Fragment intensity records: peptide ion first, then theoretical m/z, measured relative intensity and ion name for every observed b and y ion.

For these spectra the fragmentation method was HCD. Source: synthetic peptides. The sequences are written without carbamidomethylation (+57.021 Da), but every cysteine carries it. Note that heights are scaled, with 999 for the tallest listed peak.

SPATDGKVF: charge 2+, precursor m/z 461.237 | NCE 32
166.086 909 y1
185.092 999 b2
256.129 430 b3
265.155 230 y2
357.177 90 b4
378.698 40 b8++
393.250 60 y3
417.721 519 y8++
450.271 320 y4
472.204 130 b5
529.225 70 b6
565.298 220 y5
657.320 200 b7
666.346 420 y6
737.383 460 y7
756.389 90 b8
834.436 40 y8

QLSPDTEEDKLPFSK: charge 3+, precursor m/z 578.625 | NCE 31
147.113 120 y1
234.145 230 y2
239.637 10 y4++
242.150 130 b2
329.182 50 b3
360.226 70 y6++
381.213 70 y3
417.740 100 y7++
478.266 699 y4
482.261 40 y8++
546.782 40 y9++
591.350 170 y5
597.306 320 y10++
654.820 370 y11++
703.346 999 y12++
719.445 100 y6
746.862 799 y13++
794.380 10 b14++
803.404 30 y14++
834.472 140 y7
963.515 150 y8
1092.557 70 y9
1193.605 60 y10
1308.632 30 y11

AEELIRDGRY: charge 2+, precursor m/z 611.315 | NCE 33
182.081 100 y1
201.087 460 b2
330.130 370 b3
338.182 10 y2
390.212 20 y6++
395.204 979 y3
443.214 160 b4
446.754 260 y7++
510.231 190 y4
511.275 569 y8++
520.778 330 b9++
556.298 50 b5
575.796 30 y9++
712.399 120 b6
827.426 999 b7
884.447 40 b8

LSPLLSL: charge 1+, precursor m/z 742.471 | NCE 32
201.123 240 b2
219.134 130 y2
298.176 519 b3
332.218 180 y3
411.260 999 b4
445.302 20 y4
524.344 410 b5
542.355 869 y5
611.376 90 b6
629.387 30 y6

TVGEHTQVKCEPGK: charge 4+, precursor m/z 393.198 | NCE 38
147.113 230 y1
151.097 10 y3++
201.123 70 b2
204.134 400 y2
301.187 999 y3
359.681 20 y6++
395.201 60 y10+++
430.230 40 y4
457.222 10 y12+++
523.769 30 y9++
524.246 40 b5
590.260 190 y5
592.298 40 y10++
635.298 40 b11++
685.330 10 y12++
718.355 130 y6
817.424 60 y7
945.482 20 y8
1046.530 30 y9

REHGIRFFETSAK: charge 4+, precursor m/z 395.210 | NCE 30
147.113 926 y1
212.109 562 b3++
218.150 291 y2
240.619 94 b4++
250.477 83 b6+++
286.151 510 b2
299.500 73 b7+++
305.182 323 y3
348.523 104 b8+++
391.537 479 b9+++
406.230 343 y4
423.210 31 b3
425.219 83 b10+++
431.563 62 y11+++
448.746 166 b7++
480.231 73 b4
493.259 73 y8++
522.280 448 b8++
535.272 52 y5
549.801 73 y9++
578.311 635 y10++
586.802 999 b9++
637.325 333 b10++
646.841 31 y11++
680.841 260 b11++
682.341 42 y6